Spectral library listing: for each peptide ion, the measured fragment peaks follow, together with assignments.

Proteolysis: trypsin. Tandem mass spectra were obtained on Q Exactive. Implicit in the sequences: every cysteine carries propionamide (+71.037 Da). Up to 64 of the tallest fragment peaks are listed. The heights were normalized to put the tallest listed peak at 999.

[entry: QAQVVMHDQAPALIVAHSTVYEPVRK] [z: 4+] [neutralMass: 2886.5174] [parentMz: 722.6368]
|| ProductMz || Intensity || ion ||
|| 101.072 || 356 || a1 ||
|| 110.072 || 787 || H immonium ||
|| 120.081 || 248 ||  ||
|| 129.102 || 233 || y1-H2O ||
|| 136.076 || 277 || Y immonium ||
|| 141.102 || 132 || internal AP-CO ||
|| 147.113 || 241 || y1 ||
|| 155.082 || 311 ||  ||
|| 159.113 || 205 ||  ||
|| 169.098 || 299 || internal AP ||
|| 172.108 || 249 || a2 ||
|| 175.120 || 170 ||  ||
|| 182.093 || 171 || b2-H2O ||
|| 183.077 || 156 || b2-NH3 ||
|| 187.108 || 132 ||  ||
|| 195.089 || 203 ||  ||
|| 200.103 || 256 || b2 ||
|| 222.087 || 139 ||  ||
|| 239.114 || 999 ||  ||
|| 249.160 || 224 ||  ||
|| 282.182 || 269 || internal PAL ||
|| 311.135 || 691 || b3-NH3 ||
|| 341.145 || 218 ||  ||
|| 352.198 || 420 ||  ||
|| 382.210 || 141 ||  ||
|| 395.271 || 131 ||  ||
|| 410.204 || 219 || b4-NH3 ||
|| 446.210 || 199 || b8-H2O^2 ||
|| 499.336 || 361 || y4 ||
|| 510.240 || 270 || b9-H2O^2 ||
|| 512.292 || 249 ||  ||
|| 545.760 || 224 || b10-H2O^2 ||
|| 594.010 || 139 || y16^3 ||
|| 608.330 || 225 || y10^2 ||
|| 629.808 || 142 || b12-H2O^2 ||
|| 672.842 || 144 ||  ||
|| 686.350 || 244 || b13-H2O^2 ||
|| 693.389 || 153 || y12^2 ||
|| 713.880 || 173 ||  ||
|| 714.366 || 250 ||  ||
|| 718.142 || 218 || prec-H2O^4 ||
|| 718.386 || 479 || prec-NH3^4 ||
|| 718.632 || 413 || prec-NH3^4 iso1 ||
|| 742.890 || 123 || b14-H2O^2 ||
|| 743.400 || 125 ||  ||
|| 744.409 || 205 || y20^3 ||
|| 749.928 || 143 || y13^2 ||
|| 791.442 || 321 || y6 ||
|| 806.454 || 187 ||  ||
|| 821.448 || 135 ||  ||
|| 842.495 || 155 ||  ||
|| 890.512 || 569 || y7 ||
|| 891.000 || 461 ||  ||
|| 989.535 || 180 ||  ||
|| 991.558 || 264 || y8 ||
|| 1020.467 || 134 || b9-NH3 ||
|| 1047.570 || 149 || y19^2 ||
|| 1078.592 || 397 || y9 ||
|| 1091.501 || 211 || b10-NH3 ||
|| 1094.539 || 402 ||  ||
|| 1170.597 || 190 ||  ||
|| 1207.624 || 464 ||  ||
|| 1215.651 || 235 || y10 ||
|| 1286.686 || 156 || y11 ||
END
How sure: near certain

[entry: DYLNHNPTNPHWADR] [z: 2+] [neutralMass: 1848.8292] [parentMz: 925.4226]
|| ProductMz || Intensity || ion ||
|| 110.072 || 166 || H immonium ||
|| 175.119 || 225 || y1 ||
|| 207.089 || 29 ||  ||
|| 224.115 || 57 || internal NH-CO ||
|| 235.083 || 43 ||  ||
|| 251.103 || 127 || a2 ||
|| 252.109 || 244 || internal NH ||
|| 279.098 || 172 || b2 ||
|| 290.146 || 38 || y2 ||
|| 332.099 || 27 ||  ||
|| 349.125 || 34 ||  ||
|| 361.184 || 115 || y3 ||
|| 366.152 || 56 || internal NHN ||
|| 392.182 || 56 || b3 ||
|| 479.239 || 32 || internal LNHN ||
|| 506.226 || 32 || b4 ||
|| 547.263 || 138 || y4 ||
|| 569.294 || 86 ||  ||
|| 598.261 || 52 ||  ||
|| 599.284 || 23 ||  ||
|| 604.283 || 30 || y10^2 ||
|| 615.289 || 171 || a5 ||
|| 625.276 || 37 || b5-H2O ||
|| 626.263 || 28 || b5-NH3 ||
|| 642.301 || 28 ||  ||
|| 643.284 || 198 || b5 ||
|| 672.813 || 107 || y11^2 ||
|| 678.297 || 25 ||  ||
|| 684.321 || 44 || y5 ||
|| 695.277 || 34 ||  ||
|| 703.803 || 34 ||  ||
|| 712.306 || 97 ||  ||
|| 721.329 || 32 || y12-NH3^2 ||
|| 729.333 || 69 || a6 ||
|| 740.302 || 104 || b6-NH3 ||
|| 757.327 || 308 || b6 ||
|| 764.358 || 26 ||  ||
|| 781.375 || 383 || y6 ||
|| 786.379 || 36 || y13^2 ||
|| 842.509 || 72 ||  ||
|| 859.397 || 24 || y14-NH3^2 ||
|| 867.907 || 52 || y14^2 ||
|| 895.417 || 98 || y7 ||
|| 907.906 || 29 ||  ||
|| 908.402 || 64 ||  ||
|| 916.420 || 37 || prec-H2O^2 ||
|| 916.912 || 210 || prec-NH3^2 ||
|| 919.408 || 60 ||  ||
|| 996.463 || 55 || y8 ||
|| 1033.469 || 35 ||  ||
|| 1034.453 || 23 ||  ||
|| 1052.445 || 36 || b9-NH3 ||
|| 1069.473 || 61 || b9 ||
|| 1075.518 || 38 || y9-H2O ||
|| 1076.499 || 68 || y9-NH3 ||
|| 1093.518 || 999 || y9 ||
|| 1189.556 || 26 || y10-H2O ||
|| 1190.540 || 62 || y10-NH3 ||
|| 1207.562 || 399 || y10 ||
|| 1218.538 || 24 ||  ||
|| 1303.579 || 26 || b11 ||
|| 1344.622 || 93 || y11 ||
|| 1458.665 || 55 || y12 ||
|| 1675.732 || 24 || b14 ||
END
How sure: near certain

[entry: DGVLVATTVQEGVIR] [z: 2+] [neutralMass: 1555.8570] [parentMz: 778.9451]
|| ProductMz || Intensity || ion ||
|| 110.072 || 211 ||  ||
|| 120.081 || 479 ||  ||
|| 129.103 || 194 ||  ||
|| 130.087 || 112 ||  ||
|| 136.076 || 310 ||  ||
|| 147.113 || 234 ||  ||
|| 159.092 || 84 ||  ||
|| 173.056 || 63 || b2 ||
|| 175.120 || 175 || y1 ||
|| 185.165 || 261 ||  ||
|| 186.087 || 85 ||  ||
|| 207.087 || 63 ||  ||
|| 213.160 || 204 ||  ||
|| 224.114 || 75 ||  ||
|| 228.135 || 62 ||  ||
|| 235.083 || 516 ||  ||
|| 244.131 || 209 || a3 ||
|| 252.110 || 977 ||  ||
|| 260.197 || 184 ||  ||
|| 267.110 || 105 ||  ||
|| 270.181 || 72 || internal GVL ||
|| 272.125 || 999 || b3 ||
|| 288.136 || 118 ||  ||
|| 288.203 || 65 || y2 ||
|| 326.170 || 79 ||  ||
|| 343.161 || 76 ||  ||
|| 363.142 || 92 ||  ||
|| 364.126 || 119 ||  ||
|| 371.230 || 69 ||  ||
|| 381.152 || 298 ||  ||
|| 385.208 || 394 || b4 ||
|| 444.296 || 121 || y4 ||
|| 456.280 || 73 || a5 ||
|| 482.201 || 90 ||  ||
|| 484.277 || 103 || b5 ||
|| 536.308 || 94 ||  ||
|| 573.336 || 69 || y5 ||
|| 610.258 || 147 ||  ||
|| 632.337 || 61 ||  ||
|| 650.349 || 127 ||  ||
|| 701.400 || 165 || y6 ||
|| 721.388 || 214 ||  ||
|| 723.346 || 145 ||  ||
|| 747.365 || 77 ||  ||
|| 752.874 || 69 ||  ||
|| 753.376 || 86 ||  ||
|| 761.389 || 80 ||  ||
|| 770.399 || 124 ||  ||
|| 800.467 || 170 || y7 ||
|| 801.458 || 78 ||  ||
|| 834.474 || 133 ||  ||
|| 836.426 || 89 ||  ||
|| 901.512 || 262 || y8 ||
|| 947.498 || 127 ||  ||
|| 1002.559 || 516 || y9 ||
|| 1021.502 || 64 ||  ||
|| 1055.591 || 115 || y10-H2O ||
|| 1073.600 || 956 || y10 ||
|| 1076.600 || 106 ||  ||
|| 1115.568 || 60 ||  ||
|| 1172.666 || 445 || y11 ||
|| 1176.673 || 271 ||  ||
|| 1285.748 || 154 || y12 ||
|| 1305.705 || 199 ||  ||
END
How sure: very likely

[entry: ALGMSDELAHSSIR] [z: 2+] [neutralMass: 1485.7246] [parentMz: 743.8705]
|| ProductMz || Intensity || ion ||
|| 101.072 || 119 ||  ||
|| 104.053 || 130 || M immonium ||
|| 110.072 || 152 || H immonium ||
|| 113.071 || 104 ||  ||
|| 120.081 || 88 ||  ||
|| 129.102 || 207 ||  ||
|| 130.087 || 90 ||  ||
|| 136.076 || 124 ||  ||
|| 147.113 || 195 ||  ||
|| 157.134 || 776 || a2 ||
|| 161.075 || 91 || internal GM-CO ||
|| 173.092 || 86 ||  ||
|| 173.129 || 132 || internal SI-CO ||
|| 175.119 || 386 || y1 ||
|| 185.129 || 503 || b2 ||
|| 185.165 || 215 ||  ||
|| 189.070 || 95 || internal GM ||
|| 201.124 || 262 || internal SI ||
|| 213.160 || 619 ||  ||
|| 218.150 || 309 ||  ||
|| 242.150 || 911 || b3 ||
|| 272.161 || 122 ||  ||
|| 296.196 || 237 ||  ||
|| 297.194 || 201 ||  ||
|| 314.209 || 94 ||  ||
|| 326.244 || 228 ||  ||
|| 331.234 || 242 ||  ||
|| 373.224 || 96 ||  ||
|| 375.235 || 116 || y3 ||
|| 385.240 || 117 ||  ||
|| 395.266 || 999 ||  ||
|| 409.282 || 93 ||  ||
|| 413.277 || 516 ||  ||
|| 418.266 || 596 ||  ||
|| 424.260 || 92 ||  ||
|| 453.247 || 90 ||  ||
|| 462.268 || 352 || y4 ||
|| 466.304 || 148 ||  ||
|| 471.258 || 91 ||  ||
|| 484.316 || 181 ||  ||
|| 490.280 || 175 ||  ||
|| 495.295 || 166 ||  ||
|| 508.350 || 342 ||  ||
|| 526.362 || 113 ||  ||
|| 531.352 || 366 ||  ||
|| 557.777 || 207 || y10^2 ||
|| 558.286 || 92 ||  ||
|| 599.327 || 479 || y5 ||
|| 623.298 || 126 || y11^2 ||
|| 643.823 || 102 ||  ||
|| 651.808 || 352 || y12^2 ||
|| 670.364 || 531 || y6 ||
|| 708.352 || 138 || y13^2 ||
|| 726.372 || 227 ||  ||
|| 735.882 || 106 ||  ||
|| 783.448 || 312 || y7 ||
|| 834.423 || 89 ||  ||
|| 912.494 || 252 || y8 ||
|| 956.555 || 141 ||  ||
|| 1027.515 || 275 || y9 ||
|| 1029.517 || 195 ||  ||
|| 1114.550 || 672 || y10 ||
|| 1245.595 || 95 || y11 ||
|| 1302.612 || 422 || y12 ||
END
How sure: near certain

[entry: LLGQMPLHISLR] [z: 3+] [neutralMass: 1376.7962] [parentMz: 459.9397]
|| ProductMz || Intensity || ion ||
|| 101.072 || 99 || Q immonium ||
|| 104.053 || 56 || M immonium ||
|| 110.072 || 140 || H immonium ||
|| 120.081 || 91 ||  ||
|| 129.066 || 60 ||  ||
|| 129.102 || 44 ||  ||
|| 141.066 || 40 ||  ||
|| 143.118 || 31 || internal LG-CO ||
|| 147.113 || 52 ||  ||
|| 152.034 || 45 ||  ||
|| 157.134 || 521 ||  ||
|| 158.092 || 40 || y1-NH3 ||
|| 169.061 || 169 ||  ||
|| 171.113 || 56 || internal LG ||
|| 175.119 || 188 || y1 ||
|| 183.149 || 98 || internal PL-CO ||
|| 185.129 || 408 ||  ||
|| 186.088 || 658 || internal GQ ||
|| 187.143 || 40 ||  ||
|| 199.181 || 568 || a2 ||
|| 201.124 || 38 || internal IS ||
|| 211.144 || 32 || internal PL ||
|| 223.155 || 40 || internal LH-CO ||
|| 227.176 || 109 || b2 ||
|| 245.128 || 33 ||  ||
|| 251.150 || 63 || internal LH ||
|| 271.176 || 41 || y2-NH3 ||
|| 299.172 || 187 || internal LGQ ||
|| 310.186 || 75 ||  ||
|| 310.688 || 88 ||  ||
|| 313.193 || 271 || y5^2 ||
|| 317.128 || 37 || internal GQM ||
|| 342.186 || 29 || internal MPL ||
|| 345.219 || 53 ||  ||
|| 348.205 || 84 || internal PLH ||
|| 359.171 || 47 ||  ||
|| 360.175 || 71 ||  ||
|| 369.736 || 65 || y6^2 ||
|| 374.243 || 66 ||  ||
|| 375.237 || 236 || y3 ||
|| 416.263 || 61 ||  ||
|| 418.262 || 377 || y7^2 ||
|| 444.261 || 38 ||  ||
|| 445.264 || 65 ||  ||
|| 473.259 || 45 ||  ||
|| 483.782 || 103 || y8^2 ||
|| 488.319 || 232 || y4 ||
|| 521.309 || 35 ||  ||
|| 522.310 || 54 ||  ||
|| 523.312 || 54 ||  ||
|| 539.300 || 43 || y9-NH3^2 ||
|| 548.323 || 31 || internal PLHIS ||
|| 563.331 || 52 ||  ||
|| 576.321 || 91 || y10^2 ||
|| 618.363 || 115 ||  ||
|| 619.364 || 362 ||  ||
|| 620.361 || 832 ||  ||
|| 625.380 || 291 || y5 ||
|| 732.443 || 48 ||  ||
|| 733.441 || 301 ||  ||
|| 738.464 || 144 || y6 ||
|| 818.487 || 48 || y7-NH3 ||
|| 835.515 || 999 || y7 ||
|| 966.555 || 199 || y8 ||
END
How sure: near certain

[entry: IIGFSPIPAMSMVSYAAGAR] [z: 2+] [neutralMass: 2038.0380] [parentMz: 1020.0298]
|| ProductMz || Intensity || ion ||
|| 110.072 || 56 ||  ||
|| 120.081 || 127 || F immonium ||
|| 141.102 || 49 || internal PA-CO ||
|| 169.097 || 114 || internal PA ||
|| 175.119 || 68 || y1 ||
|| 177.102 || 35 || internal GF-CO ||
|| 183.149 || 187 || internal PI-CO ||
|| 185.092 || 72 || internal SP ||
|| 199.181 || 332 || a2 ||
|| 202.082 || 50 ||  ||
|| 205.098 || 51 || internal GF ||
|| 211.144 || 119 || internal PI ||
|| 227.176 || 226 || b2 ||
|| 235.108 || 38 || internal FS ||
|| 270.181 || 63 ||  ||
|| 274.119 || 57 || internal GFS-H2O ||
|| 284.197 || 250 || b3 ||
|| 292.129 || 144 || internal GFS ||
|| 298.177 || 72 || internal SPI ||
|| 300.136 || 33 || internal PAM ||
|| 303.177 || 43 || y3 ||
|| 315.167 || 43 ||  ||
|| 318.182 || 39 || internal IGF ||
|| 324.228 || 49 ||  ||
|| 353.220 || 58 ||  ||
|| 359.167 || 38 ||  ||
|| 371.171 || 30 ||  ||
|| 374.215 || 41 || y4 ||
|| 387.207 || 130 ||  ||
|| 389.181 || 33 || internal GFSP ||
|| 403.271 || 111 ||  ||
|| 405.214 || 95 || internal IGFS ||
|| 445.249 || 53 || y5 ||
|| 473.279 || 41 ||  ||
|| 474.273 || 37 ||  ||
|| 484.258 || 33 ||  ||
|| 490.302 || 38 || a5 ||
|| 500.286 || 31 || b5-H2O ||
|| 502.268 || 68 ||  ||
|| 518.297 || 43 || b5 ||
|| 587.362 || 42 ||  ||
|| 597.341 || 49 || b6-H2O ||
|| 598.296 || 68 ||  ||
|| 608.316 || 38 || y6 ||
|| 615.352 || 102 || b6 ||
|| 617.276 || 32 || internal PAMSMV ||
|| 656.314 || 148 || y13^2 ||
|| 657.304 || 40 ||  ||
|| 695.348 || 115 || y7 ||
|| 794.418 || 79 || y8 ||
|| 925.458 || 52 || y9 ||
|| 1012.490 || 145 || y10 ||
|| 1143.594 || 179 ||  ||
|| 1144.535 || 51 ||  ||
|| 1214.572 || 77 || y12 ||
|| 1256.699 || 56 ||  ||
|| 1311.622 || 999 || y13 ||
|| 1424.706 || 41 || y14 ||
|| 1426.793 || 49 ||  ||
|| 1521.760 || 408 || y15 ||
|| 1546.701 || 55 ||  ||
|| 1608.792 || 147 || y16 ||
|| 1614.872 || 39 ||  ||
|| 1812.893 || 46 || y18 ||
END
How sure: near certain